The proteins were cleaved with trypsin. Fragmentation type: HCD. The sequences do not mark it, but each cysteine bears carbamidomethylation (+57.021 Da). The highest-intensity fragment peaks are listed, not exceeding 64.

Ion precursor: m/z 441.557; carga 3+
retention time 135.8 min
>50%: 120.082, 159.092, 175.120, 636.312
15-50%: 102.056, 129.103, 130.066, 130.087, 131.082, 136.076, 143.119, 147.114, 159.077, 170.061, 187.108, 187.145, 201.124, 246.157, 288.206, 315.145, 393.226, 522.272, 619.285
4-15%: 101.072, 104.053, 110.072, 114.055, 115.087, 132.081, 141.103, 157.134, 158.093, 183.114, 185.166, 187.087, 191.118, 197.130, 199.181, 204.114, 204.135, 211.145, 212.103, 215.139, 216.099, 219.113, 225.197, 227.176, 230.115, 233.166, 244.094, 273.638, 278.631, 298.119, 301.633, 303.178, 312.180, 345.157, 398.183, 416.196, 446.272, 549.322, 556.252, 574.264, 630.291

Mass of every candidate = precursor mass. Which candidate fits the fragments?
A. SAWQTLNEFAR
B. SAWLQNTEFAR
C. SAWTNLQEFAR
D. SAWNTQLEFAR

Result: A, SAWQTLNEFAR. How many b and y ions match? 8 for A, 6 for B, 6 for C and 6 for D.

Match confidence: 99%
Labelled peaks: 101.072 imm Q, 102.056 imm E, 120.082 imm F, 131.082 a2, 158.093 y1-NH3, 159.077 b2, 159.092 imm W, 175.120 y1, 187.145 internal TL-CO, 191.118 internal FA-CO, 197.130 internal TL-H2O, 212.103 internal QT-H2O, 215.139 internal TL, 216.099 internal NE-CO, 219.113 internal FA, 230.115 internal QT, 244.094 internal NE, 246.157 y2, 315.145 internal WQ, 345.157 b3, 393.226 y3, 398.183 internal WQT-H2O, 416.196 internal WQT, 522.272 y4, 556.252 b5-H2O, 574.264 b5, 619.285 y5-NH3, 636.312 y5